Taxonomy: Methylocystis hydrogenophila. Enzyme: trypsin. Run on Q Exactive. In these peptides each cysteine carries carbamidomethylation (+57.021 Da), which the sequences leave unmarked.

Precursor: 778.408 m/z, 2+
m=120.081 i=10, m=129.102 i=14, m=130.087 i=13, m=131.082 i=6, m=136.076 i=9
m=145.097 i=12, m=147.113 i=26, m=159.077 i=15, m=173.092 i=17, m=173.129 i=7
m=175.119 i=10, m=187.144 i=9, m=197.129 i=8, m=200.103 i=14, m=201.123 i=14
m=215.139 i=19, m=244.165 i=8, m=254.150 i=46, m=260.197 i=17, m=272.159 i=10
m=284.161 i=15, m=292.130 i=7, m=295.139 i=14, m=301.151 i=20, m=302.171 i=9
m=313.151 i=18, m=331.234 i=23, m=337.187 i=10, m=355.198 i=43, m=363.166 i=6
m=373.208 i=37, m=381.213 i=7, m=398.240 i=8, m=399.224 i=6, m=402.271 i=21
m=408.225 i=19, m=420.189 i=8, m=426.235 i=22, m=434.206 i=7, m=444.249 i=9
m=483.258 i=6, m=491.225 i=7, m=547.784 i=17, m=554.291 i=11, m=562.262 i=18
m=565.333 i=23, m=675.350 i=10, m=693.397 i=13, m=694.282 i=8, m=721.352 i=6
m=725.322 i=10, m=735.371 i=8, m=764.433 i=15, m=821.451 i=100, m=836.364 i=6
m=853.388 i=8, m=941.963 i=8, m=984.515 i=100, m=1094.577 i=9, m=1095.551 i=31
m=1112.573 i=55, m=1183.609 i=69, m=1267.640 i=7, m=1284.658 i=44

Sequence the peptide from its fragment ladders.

Converting the precursor at m/z 778.408 (2+) to neutral mass gives 1554.801 Da.

From the C-terminus, the y series, with water plus one proton (19.018) as its origin:
y1 147.113: +128.095 = K
y2 260.197: +113.084 = L/I
y3 331.234: +71.037 = A
y4 402.271: +71.037 = A
y5 565.333: +163.062 = Y
y6 693.397: +128.064 = Q
y7 764.433: +71.036 = A
y8 821.451: +57.018 = G
y9 984.515: +163.064 = Y
y10 1112.573: +128.058 = Q
y11 1183.609: +71.036 = A
y12 1284.658: +101.049 = T
Subtracting the last y ion from MH+: 271.15 = a gap (residues unknown)

Take a proton (1.007) as the start and read the b series from the N-terminus:
b2 159.077: +158.070 = a mass that would fit A + S, or G + T
b3 272.159: +113.082 = L/I
b4 373.208: +101.049 = T
b5 444.249: +71.041 = A
b7 735.371: +291.122 = a mass that would fit Q + Y

Reading, N- to C-terminus: <gap 158.070>LTAQYGAQYAALK (unresolved stretches are given as masses). Each L may be isoleucine.

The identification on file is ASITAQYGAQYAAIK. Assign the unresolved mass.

Gap 158.070 -> AS (158.069)
Calculated mass 1554.804 Da; observed 1554.801 Da.

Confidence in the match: 99%
Explained peaks: 147.113 y_1; 260.197 y_2; 331.234 y_3; 402.271 y_4; 565.333 y_5; 693.397 y_6; 764.433 y_7; 821.451 y_8; 984.515 y_9; 1112.573 y_10; 1183.609 y_11; 1284.658 y_12; 159.077 b_2; 272.159 b_3; 373.208 b_4; 444.249 b_5; 735.371 b_7; 129.102 y_1-H2O; 130.087 y_1-NH3; 1095.551 y_10-NH3; 1267.640 y_12-NH3; 254.150 b_3-H2O; 355.198 b_4-H2O; 426.235 b_5-H2O; 554.291 b_6-H2O; 131.082 a_2; 244.165 a_3; 145.097 internal TA-CO; 173.092 internal TA; 173.129 internal SI-CO; 187.144 internal IT-CO; 197.129 internal IT-H2O; 200.103 internal AQ; 201.123 internal SI; 215.139 internal IT; 284.161 internal SIT-H2O; 292.130 internal QY; 301.151 internal TAQ; 302.171 internal SIT; 363.166 internal AQY; 420.189 internal AQYG; 434.206 internal AQYA; 136.076 imm. Y